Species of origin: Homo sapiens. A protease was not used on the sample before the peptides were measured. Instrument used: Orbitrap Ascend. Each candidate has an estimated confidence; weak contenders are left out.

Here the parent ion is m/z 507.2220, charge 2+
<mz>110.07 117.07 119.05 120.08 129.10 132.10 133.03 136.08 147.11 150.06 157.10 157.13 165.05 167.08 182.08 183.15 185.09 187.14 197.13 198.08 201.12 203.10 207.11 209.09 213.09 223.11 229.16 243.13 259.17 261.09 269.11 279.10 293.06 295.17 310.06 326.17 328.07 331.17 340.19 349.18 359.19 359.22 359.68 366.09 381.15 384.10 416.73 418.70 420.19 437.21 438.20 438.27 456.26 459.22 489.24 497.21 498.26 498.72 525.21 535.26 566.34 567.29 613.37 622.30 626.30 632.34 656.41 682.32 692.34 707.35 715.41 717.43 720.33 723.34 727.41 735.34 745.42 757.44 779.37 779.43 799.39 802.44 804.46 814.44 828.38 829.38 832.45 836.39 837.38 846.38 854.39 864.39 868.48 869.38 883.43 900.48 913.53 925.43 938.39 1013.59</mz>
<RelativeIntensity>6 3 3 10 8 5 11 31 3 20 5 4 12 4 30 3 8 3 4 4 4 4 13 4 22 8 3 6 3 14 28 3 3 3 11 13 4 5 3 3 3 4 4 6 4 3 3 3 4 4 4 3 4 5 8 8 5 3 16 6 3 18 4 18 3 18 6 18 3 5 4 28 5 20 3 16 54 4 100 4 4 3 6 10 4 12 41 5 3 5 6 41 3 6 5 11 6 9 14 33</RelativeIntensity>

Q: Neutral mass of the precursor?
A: With 1.00728 as the proton mass, (m/z − 1.00728) × 2 = 1012.429 Da.

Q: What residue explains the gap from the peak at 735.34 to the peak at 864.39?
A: A residue mass of 129.04, that of glutamate (E), matches the observed gap of 129.05.

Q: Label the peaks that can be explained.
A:
864.39 → b8
150.06 → y1
735.34 → b7
525.21 → b5
261.09 → y2-H2O
489.24 → y4
497.21 → a5
110.07 → immonium H
869.38 → y7
707.35 → a7
836.39 → a8
846.38 → b8-H2O
626.30 → y5
279.10 → y2
117.07 → a2

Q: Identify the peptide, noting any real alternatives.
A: GSNEHPLEM (0.99)

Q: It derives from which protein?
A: OTU domain-containing protein 7B (OTUD7B, Q6GQQ9), residues 122 to 130.

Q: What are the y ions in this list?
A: y1, y2, y4, y5 and y7.

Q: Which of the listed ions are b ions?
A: b5, b7 and b8.